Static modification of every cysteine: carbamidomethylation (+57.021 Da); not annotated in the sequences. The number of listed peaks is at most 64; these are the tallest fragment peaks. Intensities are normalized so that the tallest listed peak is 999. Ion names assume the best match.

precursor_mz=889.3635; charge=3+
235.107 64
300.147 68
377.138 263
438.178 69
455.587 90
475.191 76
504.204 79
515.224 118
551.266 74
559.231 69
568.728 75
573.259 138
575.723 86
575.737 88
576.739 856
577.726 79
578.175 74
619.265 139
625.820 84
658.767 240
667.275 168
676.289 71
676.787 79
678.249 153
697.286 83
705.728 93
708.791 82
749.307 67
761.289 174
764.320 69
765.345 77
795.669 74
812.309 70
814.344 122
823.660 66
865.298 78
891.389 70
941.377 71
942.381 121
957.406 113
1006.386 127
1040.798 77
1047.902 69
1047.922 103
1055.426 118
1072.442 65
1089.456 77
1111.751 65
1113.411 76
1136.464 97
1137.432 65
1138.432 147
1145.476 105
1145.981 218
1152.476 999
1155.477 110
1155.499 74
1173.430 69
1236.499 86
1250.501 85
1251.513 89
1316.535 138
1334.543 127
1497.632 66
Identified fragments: 235.107 a2 | 377.138 b3 | 438.178 y3 | 504.204 internal-YPNE | 515.224 internal-PVCGT | 551.266 y4 | 573.259 b5 | 576.739 y9(2+) | 708.791 y11(2+) | 765.345 y12(2+) | 941.377 y7 | 1006.386 b9 | 1055.426 y8 | 1136.464 y19-18(2+) | 1137.432 b10 | 1145.476 y19(2+) | 1145.981 y19(2+) isotope | 1152.476 y9 | 1250.501 b11 | 1251.513 b11 isotope | 1334.543 b12-17
Ranked matches:
  DFNPVCGTDMITYPNECTLCMK (fairly confident, 90%)
PTMs: only the fixed ones
Molecular formula: C111H172N28O38S5
Monoisotopic mass: 2665.0991 Da
Precursor mass error: -11.4 ppm
Cleavages seen: 10 of 21

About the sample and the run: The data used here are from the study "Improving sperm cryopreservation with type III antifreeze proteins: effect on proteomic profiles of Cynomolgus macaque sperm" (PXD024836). Peptides were generated by digestion with trypsin. Instrument | timsTOF Pro.